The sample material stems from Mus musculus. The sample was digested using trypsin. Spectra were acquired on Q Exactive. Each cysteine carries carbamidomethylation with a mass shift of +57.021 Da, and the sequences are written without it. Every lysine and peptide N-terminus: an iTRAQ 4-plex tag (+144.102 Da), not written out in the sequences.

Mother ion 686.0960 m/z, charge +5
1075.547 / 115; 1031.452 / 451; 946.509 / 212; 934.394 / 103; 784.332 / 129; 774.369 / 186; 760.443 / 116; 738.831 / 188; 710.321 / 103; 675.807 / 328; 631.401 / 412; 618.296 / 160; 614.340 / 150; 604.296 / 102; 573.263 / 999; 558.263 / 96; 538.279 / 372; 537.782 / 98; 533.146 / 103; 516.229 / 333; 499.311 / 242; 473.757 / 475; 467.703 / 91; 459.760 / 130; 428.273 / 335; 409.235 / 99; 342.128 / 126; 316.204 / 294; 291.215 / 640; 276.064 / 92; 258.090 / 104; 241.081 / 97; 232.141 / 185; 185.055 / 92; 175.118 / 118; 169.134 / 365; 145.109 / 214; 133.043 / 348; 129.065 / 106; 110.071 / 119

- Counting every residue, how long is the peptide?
  The peptide is 25 residues long.

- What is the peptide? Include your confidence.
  {"KVDEGEECDCGPVQECTNPCCDAHK": "99%"}

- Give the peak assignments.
  imm(H) (110.071), imm(C(cam)) (133.043), intact tag (145.109), internal-PC (258.090), internal-CD (276.064), y1 (291.215), b3^2 (316.204), b5^2 (409.235), y2 (428.273), y6^2 (467.703), b6^2 (473.757), y3 (499.311), y7^2 (516.229), internal-PCCD (533.146), b7^2 (538.279), y4 (614.340), b8^2 (618.296), b3 (631.401), b9^2 (675.807), b4 (760.443), y5 (774.369), b11^2 (784.332), y6 (934.394), b6 (946.509), y7 (1031.452), b7 (1075.547)

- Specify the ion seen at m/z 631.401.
  That's b3 at m/z 631.401, in other words the first 3 residues (KVD), charge 1+.

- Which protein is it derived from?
  Disintegrin and metalloproteinase domain-containing protein 7 (Adam7, O35227), residues 408 to 432.